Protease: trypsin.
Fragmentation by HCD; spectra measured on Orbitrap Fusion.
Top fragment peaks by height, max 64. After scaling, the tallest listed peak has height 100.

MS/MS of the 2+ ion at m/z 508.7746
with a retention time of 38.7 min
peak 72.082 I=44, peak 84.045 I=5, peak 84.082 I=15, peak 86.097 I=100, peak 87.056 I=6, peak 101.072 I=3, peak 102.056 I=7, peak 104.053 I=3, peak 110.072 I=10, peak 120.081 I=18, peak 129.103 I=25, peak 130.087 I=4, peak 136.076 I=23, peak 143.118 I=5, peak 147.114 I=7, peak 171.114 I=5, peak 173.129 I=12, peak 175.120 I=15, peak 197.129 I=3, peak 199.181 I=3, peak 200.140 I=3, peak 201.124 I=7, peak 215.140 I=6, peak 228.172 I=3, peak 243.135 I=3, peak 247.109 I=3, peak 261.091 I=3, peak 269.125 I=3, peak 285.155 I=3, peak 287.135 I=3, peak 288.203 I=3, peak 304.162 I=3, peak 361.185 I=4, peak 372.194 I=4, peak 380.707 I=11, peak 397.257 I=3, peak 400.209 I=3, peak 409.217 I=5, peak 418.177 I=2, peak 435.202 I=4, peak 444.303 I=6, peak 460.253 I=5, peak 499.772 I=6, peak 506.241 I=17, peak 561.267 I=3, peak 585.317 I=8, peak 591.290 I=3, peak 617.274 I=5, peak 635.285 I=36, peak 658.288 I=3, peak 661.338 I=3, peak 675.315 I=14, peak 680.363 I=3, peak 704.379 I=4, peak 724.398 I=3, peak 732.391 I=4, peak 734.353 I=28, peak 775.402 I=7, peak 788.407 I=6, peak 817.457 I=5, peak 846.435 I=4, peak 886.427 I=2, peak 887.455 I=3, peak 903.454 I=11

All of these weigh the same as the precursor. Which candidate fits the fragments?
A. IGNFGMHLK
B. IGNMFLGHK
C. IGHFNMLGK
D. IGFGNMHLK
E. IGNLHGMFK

(A)

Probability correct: 0.99
Fragment ions: 147.114 is y1; 397.257 is y3; 585.317 is y5; 732.391 is y6; 846.435 is y7; 903.454 is y8; 171.114 is b2; 285.155 is b3; 129.103 is y1-H2O; 130.087 is y1-NH3; 886.427 is y8-NH3; 143.118 is a2; 499.772 is parent-H2O++; 84.082 is imm(K-NH3); 86.097 is imm(L/I); 87.056 is imm(N); 104.053 is imm(M); 110.072 is imm(H); 120.081 is imm(F)
Probably co-isolated: VKEGM(ox)NIVEAMER (3+), giving 175.120 is y1; 228.172 is b2; 304.162 is y2; 435.202 is y3; 506.241 is y4; 635.285 is y5; 675.315 is b6; 734.353 is y6